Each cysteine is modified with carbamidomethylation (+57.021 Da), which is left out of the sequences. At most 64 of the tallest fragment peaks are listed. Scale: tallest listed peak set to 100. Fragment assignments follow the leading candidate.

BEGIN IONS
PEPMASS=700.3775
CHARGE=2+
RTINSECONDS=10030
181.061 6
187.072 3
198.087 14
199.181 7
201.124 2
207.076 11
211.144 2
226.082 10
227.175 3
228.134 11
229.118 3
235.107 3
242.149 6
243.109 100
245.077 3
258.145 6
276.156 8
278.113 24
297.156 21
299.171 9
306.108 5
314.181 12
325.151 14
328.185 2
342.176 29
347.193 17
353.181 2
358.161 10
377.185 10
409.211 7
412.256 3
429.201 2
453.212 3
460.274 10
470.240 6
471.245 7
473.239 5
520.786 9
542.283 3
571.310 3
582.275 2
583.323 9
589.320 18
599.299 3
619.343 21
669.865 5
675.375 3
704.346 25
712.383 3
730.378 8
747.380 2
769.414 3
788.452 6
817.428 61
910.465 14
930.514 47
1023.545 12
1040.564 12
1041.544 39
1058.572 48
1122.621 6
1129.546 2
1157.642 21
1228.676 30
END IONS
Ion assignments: 199.181 [int IL-CO], 201.124 [int LD-CO], 226.082 [b2-NH3], 227.175 [int IL], 228.134 [int VQ], 229.118 [int LD], 242.149 [int QI], 243.109 [b2], 245.077 [int DE], 258.145 [y2-H2O], 276.156 [y2], 299.171 [int AVQ], 314.181 [a3], 325.151 [b3-NH3], 342.176 [b3], 347.193 [y3], 358.161 [int LDE], 412.256 [int AVQI], 429.201 [int DELA], 453.212 [b4-NH3], 460.274 [y4], 470.240 [b4], 471.245 [int ILDE], 520.786 [y9-H2O(2+)], 571.310 [y5-H2O], 583.323 [b5], 589.320 [y5], 704.346 [y6], 817.428 [y7], 930.514 [y8], 1040.564 [y9-H2O], 1041.544 [y9-NH3], 1058.572 [y9], 1157.642 [y10], 1228.676 [y11]
What it could be:
#1 [+43.0058]-QAVQILDELAEK, probability 0.99
Modified residues: carbamylation on the N-terminus
Precursor mass error: +3.6 ppm
Matched intensity: 75%
Source protein: Endophilin-A2 (SH3GL1, Q99961)
Location: 228-239
Neutral mass: 1398.740 Da

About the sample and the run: The material is from Homo sapiens. Recorded for this sample: run type: fraction series; material: cell lysate tryptic digest; method: 2D SCX-RP UHPLC-MS/MS, long gradients; fraction: SCX flow-through. Proteins were proteolysed with trypsin. Fragmented by HCD.